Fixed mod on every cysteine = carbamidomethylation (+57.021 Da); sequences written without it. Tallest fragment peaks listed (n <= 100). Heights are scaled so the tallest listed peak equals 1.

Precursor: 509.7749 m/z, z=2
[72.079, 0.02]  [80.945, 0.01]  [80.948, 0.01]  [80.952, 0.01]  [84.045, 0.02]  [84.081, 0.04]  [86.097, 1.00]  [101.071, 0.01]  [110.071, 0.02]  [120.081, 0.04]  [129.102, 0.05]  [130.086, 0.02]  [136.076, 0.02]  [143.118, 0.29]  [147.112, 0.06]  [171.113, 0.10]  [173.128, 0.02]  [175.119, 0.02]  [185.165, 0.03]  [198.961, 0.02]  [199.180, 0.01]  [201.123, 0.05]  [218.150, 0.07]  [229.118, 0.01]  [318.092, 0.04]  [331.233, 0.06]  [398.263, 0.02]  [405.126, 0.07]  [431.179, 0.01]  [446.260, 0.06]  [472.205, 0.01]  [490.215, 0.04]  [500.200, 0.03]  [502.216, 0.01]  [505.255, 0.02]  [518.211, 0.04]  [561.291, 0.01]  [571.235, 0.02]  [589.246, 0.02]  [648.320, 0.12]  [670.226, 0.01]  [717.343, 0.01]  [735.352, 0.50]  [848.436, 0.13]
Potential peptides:
1. GLISSDDLAK: very strong, 99%
Chemical formula: C43H75N11O17; Calculated mass: 1017.5342 Da; Precursor error: +1.0 ppm; Matched intensity: 85%; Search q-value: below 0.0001; Organism: Schistosoma mansoni; Observed mass: 1017.535 Da; Stretches of unproven order: G1-L2
Ions assigned: 86.097 is Imm-L/I, 735.352 is y7, 143.118 is a2, 848.436 is y8, 648.320 is y6, 171.113 is b2, 405.126 is SSDD internal, 218.150 is y2, 147.112 is y1, 331.233 is y3, 446.260 is y4, 201.123 is y2-NH3, 129.102 is y1-H2O, 84.081 is Imm-K-NH3, 318.092 is SDD internal, 130.086 is y1-NH3, 229.118 is DL internal, 431.179 is SDDL internal, 561.291 is y5, 717.343 is y7-H2O

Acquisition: Source species: Schistosoma mansoni. Recorded for this sample: material: esophageal fragment; time: adult, 45 days after mouse infection. Peptides were generated by digestion with trypsin.